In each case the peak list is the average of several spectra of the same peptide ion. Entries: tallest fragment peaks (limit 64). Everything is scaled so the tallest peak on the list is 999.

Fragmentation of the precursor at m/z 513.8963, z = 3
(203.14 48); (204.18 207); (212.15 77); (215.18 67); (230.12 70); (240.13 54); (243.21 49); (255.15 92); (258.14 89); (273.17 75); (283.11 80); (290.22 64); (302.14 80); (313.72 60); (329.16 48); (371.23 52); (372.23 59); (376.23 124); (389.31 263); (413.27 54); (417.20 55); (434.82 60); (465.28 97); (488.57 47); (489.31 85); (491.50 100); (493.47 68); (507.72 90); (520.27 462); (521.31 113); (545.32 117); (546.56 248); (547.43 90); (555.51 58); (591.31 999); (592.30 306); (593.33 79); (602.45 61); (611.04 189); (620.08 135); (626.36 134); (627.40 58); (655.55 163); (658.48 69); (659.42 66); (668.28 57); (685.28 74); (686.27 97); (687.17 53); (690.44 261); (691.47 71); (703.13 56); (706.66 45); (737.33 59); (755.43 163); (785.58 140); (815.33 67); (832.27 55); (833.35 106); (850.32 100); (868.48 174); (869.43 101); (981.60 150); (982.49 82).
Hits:
* ANEN[+0.9840]GESFVAMVDR, favoured
* AN[+0.9840]ENGESFVAMVDR, outside chance
Protein match: Cysteine--tRNA ligase (cysS, P21888)
Species: Escherichia coli
What each peak is (first sequence): y2-NH3 = 273.17 | y2 = 290.22 | y3-H2O = 371.23 | y3-NH3 = 372.23 | y3 = 389.31 | y4 = 520.27 | y4 13C = 521.31 | y5 = 591.31 | y5 13C = 592.30 | b7-H2O = 685.28 | b7-NH3 = 686.27 | b7-NH3 13C = 687.17 | y6 = 690.44 | y6 13C = 691.47 | b7 = 703.13 | b8-NH3 = 833.35 | b8 = 850.32

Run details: Organism(s): Escherichia coli. Fragmentation: HCD. Low-resolution MS/MS; allow 0.5 m/z on fragment masses.